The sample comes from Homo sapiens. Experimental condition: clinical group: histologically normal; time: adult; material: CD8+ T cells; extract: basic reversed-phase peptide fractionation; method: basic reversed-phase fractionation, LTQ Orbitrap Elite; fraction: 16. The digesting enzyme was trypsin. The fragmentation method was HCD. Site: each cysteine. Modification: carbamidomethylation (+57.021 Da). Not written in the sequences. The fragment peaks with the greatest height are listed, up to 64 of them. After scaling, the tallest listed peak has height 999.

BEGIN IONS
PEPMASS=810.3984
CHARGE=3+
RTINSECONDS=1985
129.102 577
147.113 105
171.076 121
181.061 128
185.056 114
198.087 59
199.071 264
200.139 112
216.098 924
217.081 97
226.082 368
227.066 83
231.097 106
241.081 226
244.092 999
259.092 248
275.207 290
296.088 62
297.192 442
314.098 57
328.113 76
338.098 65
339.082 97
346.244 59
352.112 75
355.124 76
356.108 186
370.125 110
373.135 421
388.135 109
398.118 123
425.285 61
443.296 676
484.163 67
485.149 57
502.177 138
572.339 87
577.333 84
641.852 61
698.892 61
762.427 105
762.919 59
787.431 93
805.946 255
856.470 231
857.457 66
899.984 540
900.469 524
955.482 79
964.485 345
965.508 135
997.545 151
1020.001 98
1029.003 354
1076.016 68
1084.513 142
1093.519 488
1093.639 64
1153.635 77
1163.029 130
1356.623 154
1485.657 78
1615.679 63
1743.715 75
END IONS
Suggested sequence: NEEEESTSQIERPLSQEPAKK, 99%
Modified residues: none
Error: +0.7 ppm
Matched intensity: 66%
Backbone bonds with an ion: 15 of 20
Protein match: RNA-binding protein 34 (RBM34, P42696)
Position in protein: 85-105
Taxon: Homo sapiens
Ions assigned:
* 129.102 = y1-H2O
* 147.113 = y1
* 199.071 = internal-ES-H2O
* 200.139 = internal-AK
* 216.098 = a2
* 217.081 = internal-ES
* 226.082 = b2-H2O
* 227.066 = b2-NH3
* 231.097 = internal-EE-CO
* 241.081 = internal-EE-H2O
* 244.092 = b2
* 259.092 = internal-EE
* 275.207 = y2
* 297.192 = internal-PAK
* 346.244 = y3
* 355.124 = b3-H2O
* 356.108 = b3-NH3
* 370.125 = internal-EEE-H2O
* 373.135 = b3
* 388.135 = internal-EEE
* 425.285 = y4-H2O
* 443.296 = y4
* 484.163 = b4-H2O
* 485.149 = b4-NH3
* 502.177 = b4
* 572.339 = y5
* 577.333 = y10++
* 641.852 = y11++
* 762.427 = y13++
* 787.431 = y7
* 805.946 = y14++
* 856.470 = y15++
* 899.984 = y16++